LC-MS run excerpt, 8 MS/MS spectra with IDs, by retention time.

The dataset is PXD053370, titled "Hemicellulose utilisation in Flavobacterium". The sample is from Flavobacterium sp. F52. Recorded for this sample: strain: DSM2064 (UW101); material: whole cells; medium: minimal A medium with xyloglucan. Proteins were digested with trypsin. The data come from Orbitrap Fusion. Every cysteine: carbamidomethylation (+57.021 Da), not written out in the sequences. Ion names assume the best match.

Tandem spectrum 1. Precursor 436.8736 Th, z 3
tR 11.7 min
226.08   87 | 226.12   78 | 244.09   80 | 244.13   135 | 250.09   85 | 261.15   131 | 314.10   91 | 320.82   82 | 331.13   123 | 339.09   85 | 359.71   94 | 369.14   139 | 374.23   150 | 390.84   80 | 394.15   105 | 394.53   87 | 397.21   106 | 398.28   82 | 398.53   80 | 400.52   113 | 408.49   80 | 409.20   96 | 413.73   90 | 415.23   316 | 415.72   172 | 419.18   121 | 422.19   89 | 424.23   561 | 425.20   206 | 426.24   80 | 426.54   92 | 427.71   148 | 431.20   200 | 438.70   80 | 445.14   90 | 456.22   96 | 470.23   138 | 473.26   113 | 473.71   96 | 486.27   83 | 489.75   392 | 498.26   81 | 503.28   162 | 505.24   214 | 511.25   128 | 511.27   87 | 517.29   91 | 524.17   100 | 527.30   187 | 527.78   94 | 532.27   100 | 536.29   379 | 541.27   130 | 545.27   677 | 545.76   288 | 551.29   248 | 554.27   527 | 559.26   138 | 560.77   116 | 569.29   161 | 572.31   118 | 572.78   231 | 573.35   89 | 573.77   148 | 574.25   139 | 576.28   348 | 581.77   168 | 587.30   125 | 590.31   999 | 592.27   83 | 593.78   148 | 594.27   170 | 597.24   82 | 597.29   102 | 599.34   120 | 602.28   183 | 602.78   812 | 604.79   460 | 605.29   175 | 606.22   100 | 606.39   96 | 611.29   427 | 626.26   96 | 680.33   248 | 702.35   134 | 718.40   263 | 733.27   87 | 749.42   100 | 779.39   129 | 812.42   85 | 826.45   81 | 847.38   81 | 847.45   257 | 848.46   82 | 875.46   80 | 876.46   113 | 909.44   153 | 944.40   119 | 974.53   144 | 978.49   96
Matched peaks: {"261.15": "y2 +NK", "374.23": "y3 +L", "503.28": "y4 +E", "590.31": "y5 +S", "718.40": "y6 +K", "359.71": "y6(2+)", "847.45": "y7 +E", "424.23": "y7(2+)", "978.49": "y8 +M", "489.75": "y8(2+)", "554.27": "y9(2+) +E", "611.29": "y10(2+) +N", "331.13": "b3 +SNE", "244.13": "y2-NH3", "415.23": "y7-H2O(2+)", "415.72": "y7-NH3(2+)", "545.27": "y9-H2O(2+)", "545.76": "y9-NH3(2+)", "602.28": "y10-H2O(2+)", "602.78": "y10-NH3(2+)", "314.10": "b3-NH3", "445.14": "b4-NH3", "431.20": "precursor-NH3(3+)", "226.08": "internal NE-H2O", "244.09": "internal NE"}
Candidate peptides:
* SNEMEKSELNK, probability 99%
Bond coverage: 9 of 10
Order taken from the database: N10-K11

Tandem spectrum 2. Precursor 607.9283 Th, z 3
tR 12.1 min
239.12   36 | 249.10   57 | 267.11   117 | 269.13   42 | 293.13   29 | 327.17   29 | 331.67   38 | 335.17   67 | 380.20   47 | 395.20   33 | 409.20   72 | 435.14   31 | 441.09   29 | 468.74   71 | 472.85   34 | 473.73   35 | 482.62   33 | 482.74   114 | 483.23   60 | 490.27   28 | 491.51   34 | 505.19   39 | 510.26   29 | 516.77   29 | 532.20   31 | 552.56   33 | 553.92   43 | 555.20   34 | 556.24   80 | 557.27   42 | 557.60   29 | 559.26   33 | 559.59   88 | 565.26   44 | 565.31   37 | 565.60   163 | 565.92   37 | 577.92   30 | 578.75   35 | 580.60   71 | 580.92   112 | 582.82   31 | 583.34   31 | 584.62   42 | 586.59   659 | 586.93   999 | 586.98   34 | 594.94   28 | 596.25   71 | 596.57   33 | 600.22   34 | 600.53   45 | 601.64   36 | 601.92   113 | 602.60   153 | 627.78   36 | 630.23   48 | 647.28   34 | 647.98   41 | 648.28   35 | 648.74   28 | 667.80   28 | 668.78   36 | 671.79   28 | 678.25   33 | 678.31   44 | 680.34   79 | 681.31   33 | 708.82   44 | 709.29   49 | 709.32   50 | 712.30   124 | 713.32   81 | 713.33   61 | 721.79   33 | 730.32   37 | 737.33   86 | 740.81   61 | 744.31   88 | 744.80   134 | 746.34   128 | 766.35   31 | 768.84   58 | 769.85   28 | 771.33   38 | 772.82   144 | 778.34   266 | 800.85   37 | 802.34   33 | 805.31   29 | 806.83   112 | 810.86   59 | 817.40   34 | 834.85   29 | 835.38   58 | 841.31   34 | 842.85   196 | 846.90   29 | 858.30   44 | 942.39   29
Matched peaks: {"335.17": "y3 +GMK", "858.30": "y7", "721.79": "y12(2+)", "778.34": "y13(2+) +L", "842.85": "y14(2+) +E", "267.11": "b2 +HE", "380.20": "b3 +L", "565.31": "b5 +KG", "680.34": "b6 +D", "817.40": "b7 +H", "409.20": "b7(2+)", "482.74": "b8(2+) +F", "556.24": "b9(2+) +M(+15.99)", "744.31": "b12(2+) +M(+15.99)ND", "772.82": "b13(2+) +G", "647.28": "y6-CH4SO", "648.74": "y11-H2O(2+)", "746.34": "y13-CH4SO(2+)", "810.86": "y14-CH4SO(2+)", "249.10": "b2-H2O", "490.27": "b4-H2O", "331.67": "b6-H2O(2+)", "473.73": "b8-H2O(2+)", "586.59": "precursor-CH4SO(3+)", "601.92": "precursor-H2O(3+)", "586.93": "precursor-CH4SO(3+) iso1"}
Candidate peptides:
* HELKGDHFM(+15.99)M(+15.99)NDGMK, probability 98%
Bond coverage: 10 of 14
Order taken from the database: K4-G5, M10-D12, M14-K15

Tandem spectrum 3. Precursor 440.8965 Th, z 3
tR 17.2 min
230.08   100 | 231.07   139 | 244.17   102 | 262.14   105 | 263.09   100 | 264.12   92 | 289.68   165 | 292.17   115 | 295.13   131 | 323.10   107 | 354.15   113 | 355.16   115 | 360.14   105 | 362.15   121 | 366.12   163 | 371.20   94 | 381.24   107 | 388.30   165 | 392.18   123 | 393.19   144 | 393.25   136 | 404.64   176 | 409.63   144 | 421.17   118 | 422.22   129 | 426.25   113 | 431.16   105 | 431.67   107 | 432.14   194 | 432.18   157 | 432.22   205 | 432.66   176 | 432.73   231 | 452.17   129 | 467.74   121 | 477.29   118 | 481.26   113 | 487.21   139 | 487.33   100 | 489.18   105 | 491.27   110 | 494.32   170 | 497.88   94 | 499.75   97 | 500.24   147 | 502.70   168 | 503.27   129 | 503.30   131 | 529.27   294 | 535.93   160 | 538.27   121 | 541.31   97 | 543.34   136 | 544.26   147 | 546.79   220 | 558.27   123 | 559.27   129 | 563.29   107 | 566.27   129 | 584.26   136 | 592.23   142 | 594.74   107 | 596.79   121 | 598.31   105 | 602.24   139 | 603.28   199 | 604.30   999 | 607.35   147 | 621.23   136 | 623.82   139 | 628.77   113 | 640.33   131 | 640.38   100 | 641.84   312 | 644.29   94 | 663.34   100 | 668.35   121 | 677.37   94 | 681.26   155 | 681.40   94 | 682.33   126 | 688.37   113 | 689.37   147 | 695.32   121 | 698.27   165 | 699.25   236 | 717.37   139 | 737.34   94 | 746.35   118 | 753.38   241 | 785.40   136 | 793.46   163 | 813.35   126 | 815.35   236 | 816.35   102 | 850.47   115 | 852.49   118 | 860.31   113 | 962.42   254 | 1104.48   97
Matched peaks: {"393.25": "y3 +FVK", "607.35": "y5 +DV", "850.47": "y7 +DK", "546.79": "y9(2+) +NQ", "604.30": "y10(2+) +D", "538.27": "y9-NH3(2+)"}
Candidate peptides:
* LDNQDKDVFVK, probability 90%
Bond coverage: 5 of 10
Order taken from the database: N3-Q4, D5-K6, D7-V8, F9-K11

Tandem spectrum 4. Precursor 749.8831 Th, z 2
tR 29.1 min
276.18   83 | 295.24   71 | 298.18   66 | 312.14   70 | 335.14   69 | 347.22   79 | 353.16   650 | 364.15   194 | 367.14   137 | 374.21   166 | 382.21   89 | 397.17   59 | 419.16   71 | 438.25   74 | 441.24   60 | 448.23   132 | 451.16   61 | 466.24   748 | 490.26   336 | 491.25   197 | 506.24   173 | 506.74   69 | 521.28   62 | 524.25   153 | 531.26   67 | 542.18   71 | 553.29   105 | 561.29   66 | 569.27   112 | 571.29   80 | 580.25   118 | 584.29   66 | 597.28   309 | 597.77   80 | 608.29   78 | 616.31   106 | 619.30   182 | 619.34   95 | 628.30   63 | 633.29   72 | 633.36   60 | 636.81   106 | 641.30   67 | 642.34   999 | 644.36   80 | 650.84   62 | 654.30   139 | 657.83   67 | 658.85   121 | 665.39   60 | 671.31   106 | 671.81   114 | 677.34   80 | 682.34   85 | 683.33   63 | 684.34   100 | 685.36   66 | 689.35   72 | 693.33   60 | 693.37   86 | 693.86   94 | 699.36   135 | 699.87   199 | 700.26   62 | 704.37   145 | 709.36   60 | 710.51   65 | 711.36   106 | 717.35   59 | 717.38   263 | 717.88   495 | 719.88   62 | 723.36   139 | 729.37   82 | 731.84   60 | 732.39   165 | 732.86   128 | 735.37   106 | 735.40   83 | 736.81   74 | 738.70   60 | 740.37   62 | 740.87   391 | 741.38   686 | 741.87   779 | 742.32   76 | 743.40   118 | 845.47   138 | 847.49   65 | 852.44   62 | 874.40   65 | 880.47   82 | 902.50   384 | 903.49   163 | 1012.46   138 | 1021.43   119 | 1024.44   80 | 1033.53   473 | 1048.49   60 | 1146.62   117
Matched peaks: {"490.26": "y5", "619.30": "y6 +E", "732.39": "y7 +L", "845.47": "y8 +L", "902.50": "y9 +G", "1033.53": "y10 +M", "1146.62": "y11 +L", "642.34": "y12(2+) +H", "699.36": "y13(2+) +N", "353.16": "b3 +TNH", "466.24": "b4 +L", "597.28": "b5 +M", "654.30": "b6 +G", "880.47": "b8 +LL", "584.29": "b11(2+) +EGT", "335.14": "b3-H2O", "448.23": "b4-H2O", "580.25": "b5-NH3", "438.25": "a4", "740.87": "precursor-H2O(2+)", "741.38": "precursor-NH3(2+)", "741.87": "precursor-NH3(2+) iso1"}
Candidate peptides:
* TNHLMGLLEGTNAK, probability 99%
Bond coverage: 10 of 13
Order taken from the database: G10-T11, N12-K14

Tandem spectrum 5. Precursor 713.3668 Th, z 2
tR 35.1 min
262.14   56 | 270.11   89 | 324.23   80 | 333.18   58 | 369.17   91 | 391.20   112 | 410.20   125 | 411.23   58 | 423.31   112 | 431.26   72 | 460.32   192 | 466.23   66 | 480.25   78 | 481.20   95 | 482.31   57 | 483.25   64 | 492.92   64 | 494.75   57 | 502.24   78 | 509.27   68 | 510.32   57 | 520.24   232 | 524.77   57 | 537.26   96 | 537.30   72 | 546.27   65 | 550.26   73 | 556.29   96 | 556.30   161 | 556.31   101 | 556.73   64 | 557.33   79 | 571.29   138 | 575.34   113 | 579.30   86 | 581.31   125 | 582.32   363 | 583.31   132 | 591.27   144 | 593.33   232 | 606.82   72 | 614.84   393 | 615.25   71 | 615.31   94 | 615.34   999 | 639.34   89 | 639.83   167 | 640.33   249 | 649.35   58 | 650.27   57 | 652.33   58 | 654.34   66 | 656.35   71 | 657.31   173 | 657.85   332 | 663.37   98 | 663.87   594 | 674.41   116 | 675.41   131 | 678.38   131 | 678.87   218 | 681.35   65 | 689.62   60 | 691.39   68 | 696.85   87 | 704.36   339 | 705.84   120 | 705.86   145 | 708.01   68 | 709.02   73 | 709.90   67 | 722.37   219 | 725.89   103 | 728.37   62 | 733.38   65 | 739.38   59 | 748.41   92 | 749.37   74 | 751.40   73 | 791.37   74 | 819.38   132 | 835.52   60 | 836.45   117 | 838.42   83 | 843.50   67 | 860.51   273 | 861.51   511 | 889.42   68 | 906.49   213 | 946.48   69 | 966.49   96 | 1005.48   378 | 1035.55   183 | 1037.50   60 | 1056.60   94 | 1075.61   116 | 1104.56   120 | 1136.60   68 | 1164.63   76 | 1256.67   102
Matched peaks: {"262.14": "y2 +DK", "333.18": "y3 +A", "480.25": "y4 +F", "593.33": "y5 +L", "722.37": "y6 +E", "906.49": "y8 +AL", "1035.55": "y9 +E", "582.32": "y10(2+) +K", "639.83": "y11(2+) +D", "391.20": "b3 +FDK", "520.24": "b4 +E", "591.27": "b5 +A", "704.36": "b6 +L", "946.48": "b8 +EL", "509.27": "y9-H2O(2+)", "502.24": "b4-H2O"}
Candidate peptides:
* FDKEALELFADK, probability 99%
Bond coverage: 10 of 11
Order taken from the database: D11-K12

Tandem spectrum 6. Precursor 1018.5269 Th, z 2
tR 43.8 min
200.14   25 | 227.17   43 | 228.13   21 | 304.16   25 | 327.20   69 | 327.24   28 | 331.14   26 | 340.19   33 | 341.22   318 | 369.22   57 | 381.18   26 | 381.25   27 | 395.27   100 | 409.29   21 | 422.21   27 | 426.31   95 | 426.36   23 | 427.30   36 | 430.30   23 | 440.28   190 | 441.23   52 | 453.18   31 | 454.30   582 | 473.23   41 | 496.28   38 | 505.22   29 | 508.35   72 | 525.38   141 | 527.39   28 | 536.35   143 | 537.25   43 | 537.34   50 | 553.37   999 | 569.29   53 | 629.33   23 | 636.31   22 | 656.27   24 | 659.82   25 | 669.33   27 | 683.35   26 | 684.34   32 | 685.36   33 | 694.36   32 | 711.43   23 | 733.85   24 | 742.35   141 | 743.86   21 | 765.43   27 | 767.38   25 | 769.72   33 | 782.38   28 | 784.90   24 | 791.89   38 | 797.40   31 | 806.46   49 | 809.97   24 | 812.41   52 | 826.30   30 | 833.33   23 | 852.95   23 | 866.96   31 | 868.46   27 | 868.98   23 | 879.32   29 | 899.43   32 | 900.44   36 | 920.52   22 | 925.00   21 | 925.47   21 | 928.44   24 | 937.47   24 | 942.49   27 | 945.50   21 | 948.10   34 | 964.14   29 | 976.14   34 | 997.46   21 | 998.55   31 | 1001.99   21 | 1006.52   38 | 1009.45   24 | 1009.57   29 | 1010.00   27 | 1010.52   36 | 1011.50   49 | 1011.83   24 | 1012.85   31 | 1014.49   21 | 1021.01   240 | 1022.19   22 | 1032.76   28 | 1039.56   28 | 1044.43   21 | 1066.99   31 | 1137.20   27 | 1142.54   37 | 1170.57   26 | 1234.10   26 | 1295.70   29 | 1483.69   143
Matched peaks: {"683.35": "y5", "812.41": "y6 +E", "925.47": "y7 +L", "1170.57": "y9 +MN", "1483.69": "y12 +PTD", "742.35": "y12(2+)", "791.89": "y13(2+) +V", "227.17": "b2 +LL", "341.22": "b3 +N", "454.30": "b4 +L", "553.37": "b5 +V", "536.35": "b5-NH3", "426.31": "a4", "525.38": "a5", "1010.00": "precursor-NH3(2+)", "200.14": "internal LN-CO", "228.13": "internal LN", "440.28": "internal LNLV", "537.25": "internal NFQF"}
Candidate peptides:
* LLNLVPTDMNLENFQFK, probability 99%
Bond coverage: 8 of 16
Order taken from the database: P6-D8, M9-N10, N13-K17

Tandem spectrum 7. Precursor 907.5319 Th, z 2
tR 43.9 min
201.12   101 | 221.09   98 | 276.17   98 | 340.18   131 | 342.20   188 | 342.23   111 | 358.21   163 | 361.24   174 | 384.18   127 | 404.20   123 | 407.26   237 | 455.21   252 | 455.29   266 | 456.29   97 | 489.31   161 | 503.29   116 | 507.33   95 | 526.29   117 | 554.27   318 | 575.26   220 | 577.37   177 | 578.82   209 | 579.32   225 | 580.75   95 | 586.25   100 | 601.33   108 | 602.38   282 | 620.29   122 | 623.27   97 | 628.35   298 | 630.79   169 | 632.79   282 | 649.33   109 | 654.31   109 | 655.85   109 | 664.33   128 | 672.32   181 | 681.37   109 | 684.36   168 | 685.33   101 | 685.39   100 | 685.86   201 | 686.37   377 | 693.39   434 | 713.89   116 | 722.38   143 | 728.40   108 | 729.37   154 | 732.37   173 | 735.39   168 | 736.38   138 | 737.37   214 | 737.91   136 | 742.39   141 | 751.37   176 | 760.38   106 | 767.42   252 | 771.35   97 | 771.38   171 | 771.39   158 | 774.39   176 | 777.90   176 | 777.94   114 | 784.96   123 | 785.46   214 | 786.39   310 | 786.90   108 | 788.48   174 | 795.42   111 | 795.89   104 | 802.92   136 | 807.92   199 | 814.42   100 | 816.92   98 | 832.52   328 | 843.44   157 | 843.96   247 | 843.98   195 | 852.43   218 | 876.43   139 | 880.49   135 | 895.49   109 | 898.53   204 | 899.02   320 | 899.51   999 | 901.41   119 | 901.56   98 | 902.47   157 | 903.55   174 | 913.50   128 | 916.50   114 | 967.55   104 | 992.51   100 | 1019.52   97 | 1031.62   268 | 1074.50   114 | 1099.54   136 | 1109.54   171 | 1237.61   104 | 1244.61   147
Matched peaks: {"361.24": "y3 +LTK", "489.31": "y4 +Q", "602.38": "y5 +L", "788.48": "y7 +SV", "901.56": "y8 +L", "686.37": "b6", "913.50": "b8 +NI", "777.94": "y14-H2O(2+)", "895.49": "b8-H2O", "898.53": "precursor-H2O(2+)", "899.02": "precursor-NH3(2+)"}
Candidate peptides:
* KLSIEDNILSVLQLTK, probability 90%
Bond coverage: 6 of 15
Order taken from the database: K1-D6, N7-I8, S10-V11, L14-K16

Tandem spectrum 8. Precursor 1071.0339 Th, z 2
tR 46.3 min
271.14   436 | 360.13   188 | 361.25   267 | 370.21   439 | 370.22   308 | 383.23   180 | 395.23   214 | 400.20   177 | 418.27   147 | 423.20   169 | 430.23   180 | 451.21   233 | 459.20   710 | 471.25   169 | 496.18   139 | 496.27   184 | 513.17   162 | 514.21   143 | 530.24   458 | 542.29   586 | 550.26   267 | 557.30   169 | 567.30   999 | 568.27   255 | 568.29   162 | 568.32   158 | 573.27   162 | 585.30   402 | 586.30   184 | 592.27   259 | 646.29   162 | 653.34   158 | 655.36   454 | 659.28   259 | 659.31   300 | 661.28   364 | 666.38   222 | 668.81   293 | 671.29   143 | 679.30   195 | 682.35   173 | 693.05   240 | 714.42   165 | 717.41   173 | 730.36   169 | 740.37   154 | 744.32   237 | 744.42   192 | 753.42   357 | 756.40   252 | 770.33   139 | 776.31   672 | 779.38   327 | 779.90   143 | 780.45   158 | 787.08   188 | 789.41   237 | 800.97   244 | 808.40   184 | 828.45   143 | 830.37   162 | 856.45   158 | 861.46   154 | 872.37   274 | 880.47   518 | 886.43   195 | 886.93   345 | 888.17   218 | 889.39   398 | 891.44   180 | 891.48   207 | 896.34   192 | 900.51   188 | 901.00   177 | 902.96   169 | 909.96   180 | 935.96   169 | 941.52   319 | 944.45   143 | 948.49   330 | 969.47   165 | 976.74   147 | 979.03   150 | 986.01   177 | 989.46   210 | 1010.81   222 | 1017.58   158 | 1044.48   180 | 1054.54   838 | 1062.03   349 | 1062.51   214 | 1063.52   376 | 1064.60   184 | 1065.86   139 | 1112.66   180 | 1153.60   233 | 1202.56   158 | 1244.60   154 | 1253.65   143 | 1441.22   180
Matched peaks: {"395.23": "y3 +TFK", "496.27": "y4 +T", "666.38": "y6 +VA", "753.42": "y7 +S", "1054.54": "y10 +DSV", "1153.60": "y11 +V", "891.48": "y17(2+)", "948.49": "y18(2+) +N", "360.13": "b3 +MNN", "459.20": "b4 +V", "530.24": "b5 +A", "661.28": "b6 +M", "776.31": "b7 +D", "889.39": "b8 +I", "1202.56": "b11 +VVD", "872.37": "b8-NH3", "1062.03": "precursor-H2O(2+)", "1062.51": "precursor-NH3(2+)"}
Candidate peptides:
* MNNVAMDIVVDSVSVATTFK, probability 99%
Bond coverage: 14 of 19
Order taken from the database: M1-N2, S12-V13, V15-A16, T18-K20
Likely also present: GNVVTNPGDLMYYGIDATIK/2 at m/z 1071.03, with b3 271.14, b5 471.25, b6 585.30, b7 682.35, y7 717.41